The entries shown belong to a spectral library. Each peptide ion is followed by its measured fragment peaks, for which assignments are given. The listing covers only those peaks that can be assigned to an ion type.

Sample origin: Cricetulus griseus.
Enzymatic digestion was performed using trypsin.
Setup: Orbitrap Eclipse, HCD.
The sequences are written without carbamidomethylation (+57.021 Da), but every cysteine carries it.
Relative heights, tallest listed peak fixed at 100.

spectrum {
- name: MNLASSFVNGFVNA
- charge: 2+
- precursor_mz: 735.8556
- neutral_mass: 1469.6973
177.1035, 11 internal-GF-28
186.0869, 18 y(2)-18
187.0706, 64 y(2)-17
204.0973, 100 y(2)
205.0976, 19 internal-GF
214.1185, 32 internal-VN
228.1340, 12 internal-NL
246.0897, 91 b(2)
286.1401, 13 y(3)-17
303.1646, 14 y(3)
319.1390, 20 internal-NGF
359.1748, 53 b(3)
418.2079, 25 internal-FVNG
430.2136, 14 b(4)
604.2762, 13 b(6)
733.3227, 13 b(7)-18
751.3488, 11 b(7)
1021.4752, 37 b(10)
}
Estimated confidence: 99%